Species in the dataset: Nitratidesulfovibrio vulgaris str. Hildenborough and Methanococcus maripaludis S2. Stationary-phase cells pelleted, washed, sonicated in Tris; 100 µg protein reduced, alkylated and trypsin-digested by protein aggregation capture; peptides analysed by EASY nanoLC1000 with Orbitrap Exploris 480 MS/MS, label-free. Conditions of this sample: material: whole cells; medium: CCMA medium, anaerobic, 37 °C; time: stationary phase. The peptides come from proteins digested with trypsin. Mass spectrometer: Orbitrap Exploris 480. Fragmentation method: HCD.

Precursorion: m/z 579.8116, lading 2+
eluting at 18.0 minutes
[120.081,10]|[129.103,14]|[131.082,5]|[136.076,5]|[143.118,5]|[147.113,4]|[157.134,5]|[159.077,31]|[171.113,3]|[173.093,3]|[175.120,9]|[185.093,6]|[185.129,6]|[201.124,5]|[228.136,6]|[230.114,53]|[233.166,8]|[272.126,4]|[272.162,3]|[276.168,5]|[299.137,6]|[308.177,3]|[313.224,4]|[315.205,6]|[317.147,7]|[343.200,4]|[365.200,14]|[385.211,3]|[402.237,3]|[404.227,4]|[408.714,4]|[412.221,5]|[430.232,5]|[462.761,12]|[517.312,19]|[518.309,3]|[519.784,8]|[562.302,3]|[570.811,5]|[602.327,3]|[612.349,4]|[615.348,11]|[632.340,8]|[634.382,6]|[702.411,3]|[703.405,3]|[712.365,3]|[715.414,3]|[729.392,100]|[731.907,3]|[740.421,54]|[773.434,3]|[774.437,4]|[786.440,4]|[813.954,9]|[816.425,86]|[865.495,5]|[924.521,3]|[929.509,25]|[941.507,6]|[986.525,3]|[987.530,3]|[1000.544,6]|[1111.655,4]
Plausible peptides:
* TGALSPDLTQR | high, 99%
Modified residues: none
Elemental formula: C48H83N15O18
Calculated mass: 1157.6041 Da
Precursor mass error: +4.0 ppm
Backbone bonds with an ion: 8 of 10
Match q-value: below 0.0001
Residues whose order the peaks leave open: T1-G2, T9-Q10
Peak labels:
[120.081,10] "none"|[129.103,14] "none"|[131.082,5] "a2"|[136.076,5] "none"|[143.118,5] "none"|[147.113,4] "none"|[157.134,5] "int. AL-CO"|[159.077,31] "b2"|[171.113,3] "none"|[173.093,3] "none"|[175.120,9] "y1"|[185.093,6] "int. SP"|[185.129,6] "int. AL"|[201.124,5] "int. LS"|[228.136,6] "none"|[230.114,53] "b3"|[233.166,8] "none"|[272.126,4] "none"|[272.162,3] "int. ALS"|[276.168,5] "none"|[299.137,6] "none"|[308.177,3] "none"|[313.224,4] "none"|[315.205,6] "a4"|[317.147,7] "none"|[343.200,4] "b4"|[365.200,14] "y6++"|[385.211,3] "none"|[402.237,3] "a5"|[404.227,4] "y3"|[408.714,4] "y7++"|[412.221,5] "b5-H2O"|[430.232,5] "b5"|[462.761,12] "none"|[517.312,19] "y4"|[518.309,3] "none"|[519.784,8] "none"|[562.302,3] "none"|[570.811,5] "precursor-H2O++"|[602.327,3] "none"|[612.349,4] "none"|[615.348,11] "none"|[632.340,8] "y5"|[634.382,6] "none"|[702.411,3] "none"|[703.405,3] "none"|[712.365,3] "y6-NH3"|[715.414,3] "none"|[729.392,100] "y6"|[731.907,3] "none"|[740.421,54] "none"|[773.434,3] "none"|[774.437,4] "none"|[786.440,4] "none"|[813.954,9] "none"|[816.425,86] "y7"|[865.495,5] "none"|[924.521,3] "none"|[929.509,25] "y8"|[941.507,6] "none"|[986.525,3] "none"|[987.530,3] "none"|[1000.544,6] "y9"|[1111.655,4] "none"